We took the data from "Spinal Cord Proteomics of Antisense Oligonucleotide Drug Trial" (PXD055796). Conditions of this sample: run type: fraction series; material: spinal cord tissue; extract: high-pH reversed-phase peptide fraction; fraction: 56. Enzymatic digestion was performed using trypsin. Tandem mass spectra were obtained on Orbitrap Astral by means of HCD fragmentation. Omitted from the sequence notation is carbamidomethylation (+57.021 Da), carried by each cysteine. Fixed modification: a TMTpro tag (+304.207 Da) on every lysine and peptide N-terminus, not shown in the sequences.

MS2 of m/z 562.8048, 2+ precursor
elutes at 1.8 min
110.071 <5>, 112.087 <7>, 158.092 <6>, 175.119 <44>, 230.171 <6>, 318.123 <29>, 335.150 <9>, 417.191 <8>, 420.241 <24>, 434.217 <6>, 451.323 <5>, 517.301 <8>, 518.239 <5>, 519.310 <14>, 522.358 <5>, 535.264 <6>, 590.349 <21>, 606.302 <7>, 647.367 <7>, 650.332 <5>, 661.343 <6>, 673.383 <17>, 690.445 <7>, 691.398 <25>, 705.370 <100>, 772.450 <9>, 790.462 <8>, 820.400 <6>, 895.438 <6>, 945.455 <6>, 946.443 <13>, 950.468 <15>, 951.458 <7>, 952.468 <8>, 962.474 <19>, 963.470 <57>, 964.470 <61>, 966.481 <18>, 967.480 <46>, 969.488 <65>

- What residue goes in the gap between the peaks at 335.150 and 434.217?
  The residue matching the gap of 99.067 is valine (V), residue mass 99.068.

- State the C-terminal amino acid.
  R = arginine.

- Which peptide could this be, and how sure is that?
  DVATVCR (confidence 99%)

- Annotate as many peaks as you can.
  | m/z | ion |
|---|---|
| 112.09 | imm(R-NH3) |
| 158.09 | y1-NH3+ |
| 175.12 | y1+ |
| 318.12 | y2-NH3+ |
| 335.15 | y2+ |
| 417.19 | y3-NH3+ |
| 420.24 | b1+ |
| 434.22 | y3+ |
| 518.24 | y4-NH3+ |
| 519.31 | b2+ |
| 535.26 | y4+ |
| 590.35 | b3+ |
| 606.30 | y5+ |
| 673.38 | b4-H2O+ |
| 691.40 | b4+ |
| 705.37 | y6+ |
| 772.45 | b5-H2O+ |
| 790.46 | b5+ |

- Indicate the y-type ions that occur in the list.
  y1, y2, y3, y4, y5 and y6.